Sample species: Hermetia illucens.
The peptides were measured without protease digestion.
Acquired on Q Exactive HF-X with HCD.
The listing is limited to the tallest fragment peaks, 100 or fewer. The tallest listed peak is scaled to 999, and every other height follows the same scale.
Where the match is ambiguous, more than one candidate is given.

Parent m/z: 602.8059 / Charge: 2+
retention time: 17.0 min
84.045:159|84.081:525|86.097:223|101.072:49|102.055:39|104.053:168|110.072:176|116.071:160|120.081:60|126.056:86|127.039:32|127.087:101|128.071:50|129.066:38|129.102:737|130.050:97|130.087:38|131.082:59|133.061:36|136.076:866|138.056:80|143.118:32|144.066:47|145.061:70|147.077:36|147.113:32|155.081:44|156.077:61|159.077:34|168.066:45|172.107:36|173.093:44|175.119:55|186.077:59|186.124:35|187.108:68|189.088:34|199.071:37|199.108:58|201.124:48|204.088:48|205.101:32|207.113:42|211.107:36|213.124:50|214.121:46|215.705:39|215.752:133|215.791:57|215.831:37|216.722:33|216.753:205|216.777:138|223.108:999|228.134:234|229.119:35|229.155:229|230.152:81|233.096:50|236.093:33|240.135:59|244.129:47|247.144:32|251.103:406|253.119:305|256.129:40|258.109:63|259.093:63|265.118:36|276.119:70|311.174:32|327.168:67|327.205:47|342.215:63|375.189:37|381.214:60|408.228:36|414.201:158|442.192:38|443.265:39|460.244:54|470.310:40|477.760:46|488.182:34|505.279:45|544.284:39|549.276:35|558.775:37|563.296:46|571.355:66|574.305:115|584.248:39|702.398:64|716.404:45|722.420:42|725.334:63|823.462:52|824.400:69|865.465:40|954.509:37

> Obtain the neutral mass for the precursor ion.
1203.597 Da, the result of (m/z minus 1.00728) times 2.

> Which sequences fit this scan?
SYMTKNVKYA (99%)

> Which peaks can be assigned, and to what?
a2	223.108
Imm-Y	136.076
Imm-K-NH3	84.081
b2	251.103
y2	253.119
Imm-M	104.053
b7	824.400
internal KNV	342.215
b6	725.334
y3	381.214
y7	823.462
y8++	477.760
internal NVKY	505.279
y6	722.420
internal KNVK	470.310
internal TKNV	443.265
y8	954.509
b9-H2O++	549.276

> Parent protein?
Uncharacterized protein (HERILL_LOCUS7955, A0A7R8UQI8), residues 19 to 28.

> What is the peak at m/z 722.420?
m/z 722.420 corresponds to y6, i.e. the last 6 residues (KNVKYA), charge 1+.

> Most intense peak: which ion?
At m/z 223.108 the ion is a2, which denotes the first 2 residues (SY), charge 1+, minus CO.

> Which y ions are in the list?
y2, y3, y6, y7 and y8.